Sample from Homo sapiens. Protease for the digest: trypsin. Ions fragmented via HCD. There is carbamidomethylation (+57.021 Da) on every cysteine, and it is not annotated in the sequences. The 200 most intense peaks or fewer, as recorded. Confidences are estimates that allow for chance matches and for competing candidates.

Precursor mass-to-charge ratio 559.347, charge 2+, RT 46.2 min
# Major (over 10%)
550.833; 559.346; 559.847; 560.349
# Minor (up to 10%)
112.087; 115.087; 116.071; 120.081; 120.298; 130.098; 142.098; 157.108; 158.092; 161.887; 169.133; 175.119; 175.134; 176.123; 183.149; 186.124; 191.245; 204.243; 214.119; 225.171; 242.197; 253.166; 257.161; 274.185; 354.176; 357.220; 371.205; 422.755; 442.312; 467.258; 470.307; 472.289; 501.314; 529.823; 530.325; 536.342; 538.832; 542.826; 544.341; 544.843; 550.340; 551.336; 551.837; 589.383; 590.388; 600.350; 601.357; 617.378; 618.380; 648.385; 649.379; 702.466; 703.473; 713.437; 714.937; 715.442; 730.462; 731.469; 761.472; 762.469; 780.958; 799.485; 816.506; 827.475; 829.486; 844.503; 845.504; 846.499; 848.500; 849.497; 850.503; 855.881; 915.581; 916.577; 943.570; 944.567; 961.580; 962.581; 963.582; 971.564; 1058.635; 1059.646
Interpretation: RLSLFLNVR
How sure: 0.99
Modifications: none
Chemical formula: C51H88N16O12
Protein: Myeloid differentiation primary response protein MyD88 (MYD88, Q99836)
Location: 32-40
Stretches of unproven order: none
Ions assigned:
175.119  y1
274.185  y2
501.314  y4
648.385  y5
761.472  y6
848.500  y7
961.580  y8
357.220  b3
470.307  b4
617.378  b5
730.462  b6
844.503  b7
422.755  b7^2
943.570  b8
472.289  b8^2
157.108  y1-H2O
158.092  y1-NH3
257.161  y2-NH3
371.205  y3-NH3
253.166  b2-NH3
600.350  b5-NH3
713.437  b6-NH3
827.475  b7-NH3
242.197  a2
442.312  a4
589.383  a5
702.466  a6
816.506  a7
915.581  a8
550.340  precursor-H2O^2
550.833  precursor-NH3^2
559.346  precursor^2
186.124  int. NV-CO
214.119  int. NV
112.087  R-NH3 immonium
120.081  F immonium
176.123  y1+i
551.336  precursor-NH3^2+i
551.837  precursor-NH3^2+2i
559.847  precursor^2+i
560.349  precursor^2+2i
590.388  a5+i
601.357  b5-NH3+i
618.380  b5+i
703.473  a6+i
731.469  b6+i
762.469  y6+i
845.504  b7+i
849.497  y7+i
850.503  y7+2i
916.577  a8+i
944.567  b8+i
962.581  y8+i
963.582  y8+2i